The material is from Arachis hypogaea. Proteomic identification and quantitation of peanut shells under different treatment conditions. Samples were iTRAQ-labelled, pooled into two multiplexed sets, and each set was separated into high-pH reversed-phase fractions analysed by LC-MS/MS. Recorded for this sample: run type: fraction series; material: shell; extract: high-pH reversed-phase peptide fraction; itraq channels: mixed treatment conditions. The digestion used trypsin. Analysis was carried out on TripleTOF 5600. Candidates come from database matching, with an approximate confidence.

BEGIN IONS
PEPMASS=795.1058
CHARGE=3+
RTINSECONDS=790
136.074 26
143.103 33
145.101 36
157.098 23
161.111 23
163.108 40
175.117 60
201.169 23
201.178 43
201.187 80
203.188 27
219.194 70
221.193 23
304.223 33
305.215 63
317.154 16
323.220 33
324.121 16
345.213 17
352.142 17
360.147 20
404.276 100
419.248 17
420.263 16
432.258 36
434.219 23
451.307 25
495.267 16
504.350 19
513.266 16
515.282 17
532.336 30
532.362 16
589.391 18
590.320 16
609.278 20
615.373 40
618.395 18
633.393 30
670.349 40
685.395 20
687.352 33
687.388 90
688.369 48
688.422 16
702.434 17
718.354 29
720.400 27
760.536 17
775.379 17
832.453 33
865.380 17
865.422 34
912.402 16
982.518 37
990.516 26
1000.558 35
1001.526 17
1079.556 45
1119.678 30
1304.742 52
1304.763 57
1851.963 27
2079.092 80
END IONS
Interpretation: (+304.21)-VQTSPFDGQK(+304.21)PGTSGLR
How sure: firm
Alternative assignments: none
Mods: an iTRAQ 8-plex tag on the N-terminus and an iTRAQ 8-plex tag on K10
Share of listed intensity explained: 39%
Bond coverage: 10 of 16
Residues the ladder does not order: P5-D7, G8-Q9, G12-T13, S14-L16
Interpreted peaks: 175.117: y1; 404.276: b1; 432.258: y4; 504.350: a2; 513.266: int(PGTSGL); 515.282: y5-H2O; 532.336: b2; 590.320: y6; 615.373: b3-H2O; 633.393: b3; 670.349: y7-NH3; 687.388: y7; 688.422: int(K(+304.21)PGT); 832.453: y13++; 990.516: y16++; 1079.556: b7; 1119.678: y8; 1304.763: y10; 1851.963: y15; 2079.092: b15-NH3